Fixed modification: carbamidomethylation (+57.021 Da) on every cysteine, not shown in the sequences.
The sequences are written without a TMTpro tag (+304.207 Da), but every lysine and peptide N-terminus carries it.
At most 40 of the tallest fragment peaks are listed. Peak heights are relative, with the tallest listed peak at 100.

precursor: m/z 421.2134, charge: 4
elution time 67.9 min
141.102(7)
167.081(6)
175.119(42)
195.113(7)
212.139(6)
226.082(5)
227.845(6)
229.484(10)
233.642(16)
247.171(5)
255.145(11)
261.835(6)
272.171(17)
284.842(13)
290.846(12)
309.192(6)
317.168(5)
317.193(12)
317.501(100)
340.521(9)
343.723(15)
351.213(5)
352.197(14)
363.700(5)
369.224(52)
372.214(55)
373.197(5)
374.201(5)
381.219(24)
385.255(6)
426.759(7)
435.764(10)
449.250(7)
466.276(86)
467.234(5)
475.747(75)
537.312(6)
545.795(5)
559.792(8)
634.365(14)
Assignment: RRS(ph)PS(ph)PAPPPR
P(correct): 0.99
Other candidates: none close
PTMs: phosphorylation on S3 and phosphorylation on S5
Precursor error: +3.4 ppm
Intensity explained: 53%
Bonds covered: 6 of 10
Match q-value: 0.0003
Precursor neutral mass: 1680.824 Da
What each peak is:
- 175.12: y1
- 272.17: y2
- 369.22: y3
- 466.28: y4
- 233.64: y4^2
- 537.31: y5
- 634.37: y6
- 255.15: y2-NH3
- 351.21: y3-H2O
- 352.20: y3-NH3
- 449.25: y4-NH3
- 343.72: b3-H3PO4^2
- 475.75: b5-H3PO4^2
- 559.79: b7-H3PO4^2
- 195.11: int. PP

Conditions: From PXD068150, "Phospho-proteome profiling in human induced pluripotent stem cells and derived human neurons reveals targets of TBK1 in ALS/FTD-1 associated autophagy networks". The sample derives from Homo sapiens. The sample: method: TMTpro 18-plex, Orbitrap HCD MS2. The enzyme used for digestion was trypsin. Dissociation method: HCD.